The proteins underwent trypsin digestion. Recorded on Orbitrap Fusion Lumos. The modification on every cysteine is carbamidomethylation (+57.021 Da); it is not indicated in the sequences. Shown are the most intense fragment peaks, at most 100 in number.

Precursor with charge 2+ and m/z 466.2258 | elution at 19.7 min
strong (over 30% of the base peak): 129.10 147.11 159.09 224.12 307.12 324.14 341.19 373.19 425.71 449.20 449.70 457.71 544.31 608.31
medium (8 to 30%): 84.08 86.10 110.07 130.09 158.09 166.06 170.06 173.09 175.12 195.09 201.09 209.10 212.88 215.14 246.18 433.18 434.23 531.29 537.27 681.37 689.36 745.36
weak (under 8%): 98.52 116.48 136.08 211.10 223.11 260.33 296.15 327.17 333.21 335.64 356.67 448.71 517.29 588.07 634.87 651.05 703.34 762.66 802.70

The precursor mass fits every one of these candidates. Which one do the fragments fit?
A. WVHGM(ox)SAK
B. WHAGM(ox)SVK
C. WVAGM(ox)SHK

It's B: WHAGM(ox)SVK. b and y ions matched to peaks: 3 for A, 8 for B and 3 for C.

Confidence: 99%
Assignments:
immonium K-NH3 84.08
immonium H 110.07
y1-H2O 129.10
y1-NH3 130.09
y1 147.11
immonium W 159.09
internal HA 209.10
y2 246.18
a2 296.15
b2 324.14
y3 333.21
y7-CH4SO²⁺ 341.19
y7²⁺ 373.19
p-CH4SO²⁺ 434.23
p-NH3²⁺ 457.71
y5 537.27
y6-CH4SO 544.31
y6 608.31
y7-CH4SO 681.37
y7 745.36